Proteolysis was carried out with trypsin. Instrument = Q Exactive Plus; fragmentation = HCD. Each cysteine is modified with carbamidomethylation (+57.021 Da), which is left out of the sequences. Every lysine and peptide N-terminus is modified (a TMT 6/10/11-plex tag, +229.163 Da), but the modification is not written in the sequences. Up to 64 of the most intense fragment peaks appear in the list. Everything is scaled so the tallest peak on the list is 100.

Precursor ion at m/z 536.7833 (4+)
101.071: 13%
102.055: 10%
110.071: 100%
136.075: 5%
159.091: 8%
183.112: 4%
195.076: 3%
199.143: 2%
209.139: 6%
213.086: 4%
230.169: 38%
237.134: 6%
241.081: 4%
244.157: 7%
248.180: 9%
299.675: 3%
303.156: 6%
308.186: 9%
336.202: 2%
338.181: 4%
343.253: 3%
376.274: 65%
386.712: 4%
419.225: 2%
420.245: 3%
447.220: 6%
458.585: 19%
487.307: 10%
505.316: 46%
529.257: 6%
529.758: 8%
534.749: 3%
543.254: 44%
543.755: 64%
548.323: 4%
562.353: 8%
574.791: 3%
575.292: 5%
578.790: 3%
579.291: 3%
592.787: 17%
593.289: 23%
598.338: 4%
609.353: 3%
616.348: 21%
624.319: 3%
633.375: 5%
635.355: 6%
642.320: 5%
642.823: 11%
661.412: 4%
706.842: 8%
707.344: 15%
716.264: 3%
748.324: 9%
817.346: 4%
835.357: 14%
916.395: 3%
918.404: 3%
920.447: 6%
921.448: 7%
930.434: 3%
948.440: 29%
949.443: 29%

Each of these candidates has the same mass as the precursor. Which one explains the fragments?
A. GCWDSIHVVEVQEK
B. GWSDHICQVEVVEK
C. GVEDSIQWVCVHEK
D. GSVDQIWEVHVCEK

Answer: A

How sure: 99%
Fragment ions:
  101.071 imm(Q)
  102.055 imm(E)
  110.071 imm(H)
  159.091 imm(W)
  199.143 internal VV
  209.139 internal HV-28
  230.169 tag ion
  237.134 internal HV
  244.157 y2-18^2+
  308.186 y3-18^2+
  336.202 internal HVV
  338.181 internal SIH
  376.274 y1
  419.225 a2
  447.220 b2
  487.307 y2-18
  505.316 y2
  543.254 b7^2+
  592.787 b8^2+
  593.289 b8^2+ isotope
  616.348 y3-17
  633.375 y3
  642.320 b9^2+
  706.842 b10^2+
  748.324 b4
  817.346 b5-18
  835.357 b5
  920.447 a6
  930.434 b6-18
  948.440 b6
  949.443 b6 isotope